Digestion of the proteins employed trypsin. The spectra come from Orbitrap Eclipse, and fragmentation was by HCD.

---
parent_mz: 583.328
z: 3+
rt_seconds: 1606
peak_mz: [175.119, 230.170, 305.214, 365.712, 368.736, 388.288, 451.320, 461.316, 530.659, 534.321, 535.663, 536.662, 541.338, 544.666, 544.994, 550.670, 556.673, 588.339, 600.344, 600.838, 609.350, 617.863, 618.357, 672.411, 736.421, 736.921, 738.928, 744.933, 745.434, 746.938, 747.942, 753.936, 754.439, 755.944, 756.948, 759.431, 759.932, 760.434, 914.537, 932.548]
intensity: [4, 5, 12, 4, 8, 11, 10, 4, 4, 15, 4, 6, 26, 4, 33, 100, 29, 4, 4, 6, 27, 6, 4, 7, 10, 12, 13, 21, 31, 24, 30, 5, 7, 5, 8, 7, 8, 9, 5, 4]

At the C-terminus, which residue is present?
Lysine, symbol K.

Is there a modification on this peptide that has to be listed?
Yes, the peptide has a TMTpro tag on the N-terminus, phosphorylation on T3 and a TMTpro tag on K8.

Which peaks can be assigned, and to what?
whole tag	305.21
y(3)++	368.74
y(1)+	451.32
b(1)+	461.32
p-H3PO4+++	550.67
b(7)-H3PO4++	600.34
b(3)-H3PO4+	672.41
b(5)-H3PO4+	914.54

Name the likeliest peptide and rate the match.
(tmtpro)-RQT(ph)IEERK(tmtpro)
Match confidence: 0.99
Other candidates: none found

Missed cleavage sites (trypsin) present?
2, C-terminal to R1 and R7.

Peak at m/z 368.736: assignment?
Assignment for m/z 368.736: y(3)++, i.e. the last 3 residues (ERK), charge 2+.

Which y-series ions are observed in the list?
y1 and y3.

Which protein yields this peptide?
Eukaryotic translation initiation factor 3 subunit A (Eif3a, P23116), residues 572 to 579.